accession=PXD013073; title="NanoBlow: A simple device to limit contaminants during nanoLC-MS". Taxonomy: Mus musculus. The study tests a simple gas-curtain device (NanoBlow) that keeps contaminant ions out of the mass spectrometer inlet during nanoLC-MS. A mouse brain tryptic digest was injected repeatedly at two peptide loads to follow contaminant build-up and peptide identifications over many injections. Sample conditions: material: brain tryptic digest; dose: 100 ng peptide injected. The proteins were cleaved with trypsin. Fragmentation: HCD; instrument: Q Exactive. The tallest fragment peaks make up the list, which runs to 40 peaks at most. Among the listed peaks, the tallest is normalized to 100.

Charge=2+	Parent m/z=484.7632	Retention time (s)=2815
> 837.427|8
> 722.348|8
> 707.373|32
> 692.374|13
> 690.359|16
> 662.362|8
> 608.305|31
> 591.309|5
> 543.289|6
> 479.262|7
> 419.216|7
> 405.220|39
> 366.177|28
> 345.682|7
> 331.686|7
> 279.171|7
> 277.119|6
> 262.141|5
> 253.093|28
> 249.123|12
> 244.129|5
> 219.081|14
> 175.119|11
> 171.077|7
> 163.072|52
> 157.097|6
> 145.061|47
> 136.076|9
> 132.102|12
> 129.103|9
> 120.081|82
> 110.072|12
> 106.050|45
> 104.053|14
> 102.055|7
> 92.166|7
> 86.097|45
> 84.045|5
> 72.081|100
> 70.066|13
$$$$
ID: DHIIEVVGS, near certain, 99%
Matched intensity: 59% | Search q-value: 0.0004 | Protein match: Synapsin-1 (Syn1, O88935) | Neutral mass: 967.512 Da | Specificity: one end was not made by the enzyme | Stretches of unproven order: D1-H2
Assignments: 72.081 -> imm V; 163.072 -> y(2); 145.061 -> y(2)-H2O; 106.050 -> y(1); 86.097 -> imm L/I; 707.373 -> b(6); 608.305 -> b(5); 253.093 -> b(2); 366.177 -> b(3); 110.072 -> imm H; 129.103 -> VG-CO internal; 479.262 -> b(4); 102.055 -> imm E; 157.097 -> VG internal; 84.045 -> imm E-H2O; 244.129 -> y(3)-H2O; 262.141 -> y(3)